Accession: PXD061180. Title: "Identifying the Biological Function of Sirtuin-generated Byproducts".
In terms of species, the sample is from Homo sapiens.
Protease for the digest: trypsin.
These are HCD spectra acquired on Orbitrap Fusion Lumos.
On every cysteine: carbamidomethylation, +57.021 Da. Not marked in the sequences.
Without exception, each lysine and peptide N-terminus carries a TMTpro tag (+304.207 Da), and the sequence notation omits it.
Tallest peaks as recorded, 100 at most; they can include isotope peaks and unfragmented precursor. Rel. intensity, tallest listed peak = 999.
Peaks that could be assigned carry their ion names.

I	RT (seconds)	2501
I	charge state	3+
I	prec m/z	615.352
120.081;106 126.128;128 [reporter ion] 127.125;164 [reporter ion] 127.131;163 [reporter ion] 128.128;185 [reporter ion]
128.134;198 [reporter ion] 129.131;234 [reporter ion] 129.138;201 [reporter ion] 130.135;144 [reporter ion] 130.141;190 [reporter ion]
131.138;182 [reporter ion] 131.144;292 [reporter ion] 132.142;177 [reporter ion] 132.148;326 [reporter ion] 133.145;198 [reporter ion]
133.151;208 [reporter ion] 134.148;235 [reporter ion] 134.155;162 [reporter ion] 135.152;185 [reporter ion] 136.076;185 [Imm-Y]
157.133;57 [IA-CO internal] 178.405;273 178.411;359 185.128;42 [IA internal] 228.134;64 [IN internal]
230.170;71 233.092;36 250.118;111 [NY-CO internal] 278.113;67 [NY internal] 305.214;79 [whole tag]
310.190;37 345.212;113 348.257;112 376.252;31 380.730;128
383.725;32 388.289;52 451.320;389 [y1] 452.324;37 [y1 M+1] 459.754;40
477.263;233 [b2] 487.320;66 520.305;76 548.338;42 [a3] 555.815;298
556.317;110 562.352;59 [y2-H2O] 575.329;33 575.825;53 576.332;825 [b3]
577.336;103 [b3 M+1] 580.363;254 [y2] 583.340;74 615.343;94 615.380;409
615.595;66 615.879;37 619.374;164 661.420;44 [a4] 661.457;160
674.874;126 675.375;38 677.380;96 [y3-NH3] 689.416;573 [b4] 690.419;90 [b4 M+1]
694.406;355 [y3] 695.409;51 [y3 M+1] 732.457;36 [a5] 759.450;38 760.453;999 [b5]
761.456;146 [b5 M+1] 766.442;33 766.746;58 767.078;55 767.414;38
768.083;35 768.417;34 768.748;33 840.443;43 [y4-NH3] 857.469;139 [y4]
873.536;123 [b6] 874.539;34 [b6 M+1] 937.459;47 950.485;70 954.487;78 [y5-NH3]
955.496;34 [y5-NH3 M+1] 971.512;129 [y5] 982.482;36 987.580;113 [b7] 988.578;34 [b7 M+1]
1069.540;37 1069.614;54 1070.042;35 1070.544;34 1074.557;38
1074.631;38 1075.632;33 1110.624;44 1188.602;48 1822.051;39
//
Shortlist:
- GDVIAINYNEK	0.99
Molecular formula: C70[13C]14H136N16[15N]4O25
Explained intensity: 69%
Cleavages seen: 9 of 10
From protein: Ubiquitin recognition factor in ER-associated degradation protein 1 (UFD1, Q92890)
Position in protein: 155-165
Taxon: Homo sapiens
Residues the ladder does not order: G1-D2